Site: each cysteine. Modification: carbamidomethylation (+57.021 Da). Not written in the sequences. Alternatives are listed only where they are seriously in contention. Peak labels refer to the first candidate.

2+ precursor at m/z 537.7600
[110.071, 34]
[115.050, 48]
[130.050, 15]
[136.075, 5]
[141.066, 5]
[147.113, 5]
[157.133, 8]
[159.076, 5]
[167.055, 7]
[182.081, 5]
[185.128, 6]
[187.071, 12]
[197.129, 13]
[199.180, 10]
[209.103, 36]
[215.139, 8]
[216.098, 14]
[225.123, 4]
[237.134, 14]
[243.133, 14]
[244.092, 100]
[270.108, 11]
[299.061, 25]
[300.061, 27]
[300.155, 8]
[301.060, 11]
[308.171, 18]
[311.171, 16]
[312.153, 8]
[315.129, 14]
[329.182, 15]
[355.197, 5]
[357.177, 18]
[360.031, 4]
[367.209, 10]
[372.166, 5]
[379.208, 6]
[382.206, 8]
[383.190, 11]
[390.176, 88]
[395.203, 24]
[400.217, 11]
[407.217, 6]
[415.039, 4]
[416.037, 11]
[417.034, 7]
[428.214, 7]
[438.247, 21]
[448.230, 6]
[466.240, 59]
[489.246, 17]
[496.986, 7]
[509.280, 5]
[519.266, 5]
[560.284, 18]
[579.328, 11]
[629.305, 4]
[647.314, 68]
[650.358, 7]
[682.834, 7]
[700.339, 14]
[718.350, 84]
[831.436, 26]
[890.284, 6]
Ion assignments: [(182.081, "y1+ +Y"), (390.176, "y3+ +HA"), (489.246, "y4+ +V"), (560.284, "y5+ +A"), (647.314, "y6+ +S"), (718.350, "y7+ +A"), (831.436, "y8+ +L"), (115.050, "b2+ +GG"), (244.092, "b3+ +E"), (357.177, "b4+ +L"), (428.214, "b5+ +A"), (372.166, "y3-H2O+"), (629.305, "y6-H2O+"), (700.339, "y7-H2O+"), (407.217, "y8-H2O++"), (216.098, "a3+"), (329.182, "a4+"), (400.217, "a5+"), (141.066, "internal-AS-H2O"), (157.133, "internal-LA-CO"), (159.076, "internal-AS"), (185.128, "internal-LA"), (187.071, "internal-GE"), (209.103, "internal-HA"), (215.139, "internal-EL-CO"), (225.123, "internal-EL-H2O"), (237.134, "internal-VH"), (243.133, "internal-EL"), (300.155, "internal-GEL"), (308.171, "internal-AVH"), (379.208, "internal-AVHA"), (395.203, "internal-SAVH"), (110.071, "imm H"), (136.075, "imm Y")]
Proposed peptide: GGELASAVHAY, 90%
Molecular formula: C47H71N13O16
Intensity explained: 68%
Bonds covered: 8 of 10
Observed mass: 1073.505 Da
Residues the ladder does not order: H9-A10

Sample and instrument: Sampled organism(s): Homo sapiens. Fragmentation type: HCD.